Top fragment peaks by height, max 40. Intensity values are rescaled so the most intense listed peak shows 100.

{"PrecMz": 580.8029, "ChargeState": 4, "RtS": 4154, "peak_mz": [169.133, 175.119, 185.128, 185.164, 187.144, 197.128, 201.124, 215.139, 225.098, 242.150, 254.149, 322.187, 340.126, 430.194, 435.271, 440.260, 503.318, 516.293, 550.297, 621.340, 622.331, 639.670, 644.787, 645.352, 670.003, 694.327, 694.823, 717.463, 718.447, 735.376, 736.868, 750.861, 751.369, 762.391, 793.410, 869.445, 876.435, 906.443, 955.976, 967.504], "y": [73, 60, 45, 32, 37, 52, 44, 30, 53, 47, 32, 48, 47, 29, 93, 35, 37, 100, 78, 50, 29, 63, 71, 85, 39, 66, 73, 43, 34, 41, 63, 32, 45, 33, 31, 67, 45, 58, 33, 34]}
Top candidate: LQAPVDDAQEILHSRFPMPR (confidence 75%)
Peaks accounted for: 175.12 [y1], 906.44 [y15^2+], 955.98 [y16^2+], 670.00 [y17^3+], 242.15 [b2], 750.86 [b14-17^2+], 751.37 [b14-17^2+ isotope]

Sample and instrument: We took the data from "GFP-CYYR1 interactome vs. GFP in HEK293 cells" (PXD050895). The biological source of the sample is Homo sapiens. Conditions of this sample: strain: HEK293; material: cell lysate; extract: GFP-Trap affinity pull-down. The sample was digested using trypsin. Which instrument and fragmentation? Q Exactive HF-X and HCD.